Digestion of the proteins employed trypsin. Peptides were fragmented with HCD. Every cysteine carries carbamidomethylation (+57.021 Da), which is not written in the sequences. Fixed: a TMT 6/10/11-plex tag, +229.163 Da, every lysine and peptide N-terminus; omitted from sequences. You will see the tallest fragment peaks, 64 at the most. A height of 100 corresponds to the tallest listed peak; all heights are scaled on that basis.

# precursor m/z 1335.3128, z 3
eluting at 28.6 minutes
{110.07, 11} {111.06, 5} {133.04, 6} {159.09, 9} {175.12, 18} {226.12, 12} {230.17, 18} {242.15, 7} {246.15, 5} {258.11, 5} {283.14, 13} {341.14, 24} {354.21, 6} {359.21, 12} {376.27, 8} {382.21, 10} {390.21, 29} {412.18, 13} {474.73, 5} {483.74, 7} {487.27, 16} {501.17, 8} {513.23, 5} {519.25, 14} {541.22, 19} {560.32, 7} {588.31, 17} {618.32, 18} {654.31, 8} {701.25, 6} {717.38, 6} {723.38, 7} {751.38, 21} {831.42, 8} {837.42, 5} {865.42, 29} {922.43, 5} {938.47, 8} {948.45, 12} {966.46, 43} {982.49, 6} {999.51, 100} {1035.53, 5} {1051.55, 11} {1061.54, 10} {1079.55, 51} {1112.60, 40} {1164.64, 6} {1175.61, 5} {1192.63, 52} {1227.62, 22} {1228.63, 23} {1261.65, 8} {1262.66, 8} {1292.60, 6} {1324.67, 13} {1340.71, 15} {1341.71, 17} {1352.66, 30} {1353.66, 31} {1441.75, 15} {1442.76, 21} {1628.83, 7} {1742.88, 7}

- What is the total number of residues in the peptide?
  The peptide has 33 residues.

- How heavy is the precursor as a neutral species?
  The neutral mass is 4002.917 Da, from (m/z − 1.00728) × 3.

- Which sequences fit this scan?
  EQTYNTLLCPQDAELQENWTLDLPANVVEGSAR
P(correct): 99%
Alternatives: none close

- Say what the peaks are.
  y(10) 999.51; b(8) 1192.63; b(7) 1079.55; b(6) 966.46; y(11) 1112.60; b(9) isotope 1353.66; b(9) 1352.66; y(4) 390.21; b(5) 865.42; internal PQD 341.14; y(12) isotope 1228.63; y(12) 1227.62; y(14) isotope 1442.76; b(4) 751.38; internal PQDAE 541.22; y(6) 618.32; y(1) 175.12; intact tag 230.17; b(3) 588.31; y(13) isotope 1341.71; b(2) 487.27; y(14) 1441.75; y(13) 1340.71; y(5) 519.25; internal PQDA 412.18; a(9) 1324.67; internal PAN 283.14; b(6)-H2O 948.45; internal PQ 226.12; b(1) 359.21; a(7) 1051.55; internal PANV 382.21; b(7)-H2O 1061.54; W immonium 159.09; y(8) 831.42; internal CPQD 501.17; internal PQDAEL 654.31; a(6) 938.47; internal LQ 242.15; a(4) 723.38; a(3) 560.32; a(8) 1164.64; y(7) 717.38; C(cam) immonium 133.04; y(10)-NH3 982.49; y(2) 246.15; internal QE 258.11; b(8)-NH3 1175.61; a(5) 837.42

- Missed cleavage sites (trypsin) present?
  Zero missed sites.

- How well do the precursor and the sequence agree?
  By calculation the m/z is 1335.3230, which means an error of -7.6 ppm.

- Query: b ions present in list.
  b1, b2, b3, b4, b5, b6, b7, b8 and b9.

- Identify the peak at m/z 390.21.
  m/z 390.21 is identified as y(4), representing the last 4 residues (GSAR), charge 1+.